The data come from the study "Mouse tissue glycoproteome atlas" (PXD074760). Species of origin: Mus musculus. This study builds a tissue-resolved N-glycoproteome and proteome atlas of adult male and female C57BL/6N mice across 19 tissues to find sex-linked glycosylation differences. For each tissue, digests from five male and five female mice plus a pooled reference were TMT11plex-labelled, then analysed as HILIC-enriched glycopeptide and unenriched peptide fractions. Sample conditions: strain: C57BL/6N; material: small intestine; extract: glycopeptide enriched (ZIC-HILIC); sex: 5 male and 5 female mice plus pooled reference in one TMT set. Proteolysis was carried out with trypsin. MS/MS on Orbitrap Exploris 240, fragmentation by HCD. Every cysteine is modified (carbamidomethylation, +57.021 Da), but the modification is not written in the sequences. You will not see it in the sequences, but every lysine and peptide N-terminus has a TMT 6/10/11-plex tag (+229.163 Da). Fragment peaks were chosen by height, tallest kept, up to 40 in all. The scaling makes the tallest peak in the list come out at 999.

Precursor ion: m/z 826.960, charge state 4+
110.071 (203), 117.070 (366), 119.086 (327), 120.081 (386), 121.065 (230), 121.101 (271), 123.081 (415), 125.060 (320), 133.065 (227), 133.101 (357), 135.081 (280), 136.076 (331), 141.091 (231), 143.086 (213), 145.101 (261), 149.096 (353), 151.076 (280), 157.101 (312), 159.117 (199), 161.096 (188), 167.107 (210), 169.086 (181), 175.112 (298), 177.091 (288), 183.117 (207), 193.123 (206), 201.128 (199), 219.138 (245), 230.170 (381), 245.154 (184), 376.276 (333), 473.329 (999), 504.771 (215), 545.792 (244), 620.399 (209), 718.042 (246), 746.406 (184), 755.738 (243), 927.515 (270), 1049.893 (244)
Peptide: VDVFREDLCSKTENLLGSYFPK
Reliability: 90%
Also possible: -
Mods: only the fixed ones | Chemical formula: C141[13C]12H241N32[15N]3O43S | Calculated monoisotopic mass: 3303.7782 Da | Share of listed intensity explained: 32% | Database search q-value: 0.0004 | Protein match: Proteasome activator complex subunit 1 (Psme1, P97371) | Taxon: Mus musculus
Explained peaks: 376.28 = y1; 473.33 = y2; 620.40 = y3; 927.52 = y6; 545.79 = b7²⁺; 718.04 = b14³⁺; 755.74 = b15³⁺; 120.08 = immonium F; 136.08 = immonium Y; 230.17 = cleaved tag